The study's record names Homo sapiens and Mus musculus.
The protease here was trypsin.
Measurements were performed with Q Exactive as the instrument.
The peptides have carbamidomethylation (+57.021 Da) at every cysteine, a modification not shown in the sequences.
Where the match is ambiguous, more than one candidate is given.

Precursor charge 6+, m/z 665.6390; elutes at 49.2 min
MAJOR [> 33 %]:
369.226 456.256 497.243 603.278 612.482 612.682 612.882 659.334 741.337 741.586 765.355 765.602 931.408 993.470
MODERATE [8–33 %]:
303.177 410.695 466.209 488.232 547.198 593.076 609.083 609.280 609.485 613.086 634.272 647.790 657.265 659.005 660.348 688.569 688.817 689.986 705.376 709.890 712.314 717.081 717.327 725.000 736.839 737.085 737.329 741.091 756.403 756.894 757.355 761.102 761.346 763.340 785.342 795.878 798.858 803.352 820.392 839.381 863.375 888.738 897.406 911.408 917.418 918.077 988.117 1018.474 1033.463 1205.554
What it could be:
1) SSDEQKQQPPNSFSQQHSETQGAEKPDPESSHSPPR 0.90
Elemental formula: C164H250N52O65 | Intensity explained: 32% | Cleavages seen: 13 of 35 | Observed mass: 3987.790 Da | Residues whose order the peaks leave open: S1-Q5, K6-Q7, P9-N11, S12-F13, S14-Q16, S18-Q21, G22-A23, E24-K25, P26-D27, P28-H32, P34-R36
Ion assignments: 369.226: y3 | 456.256: y4 | 466.209: b8++ | 488.232: y13+++ | 497.243: y9++ | 547.198: b5 | 603.278: y11++ | 725.000: y20+++ | 737.329: b13++ | 785.342: b7-H2O | 795.878: y15++ | 803.352: b7 | 839.381: y23+++ | 917.418: y25+++ | 931.408: b8 | 993.470: y9 | 1018.474: y19++ | 1205.554: y11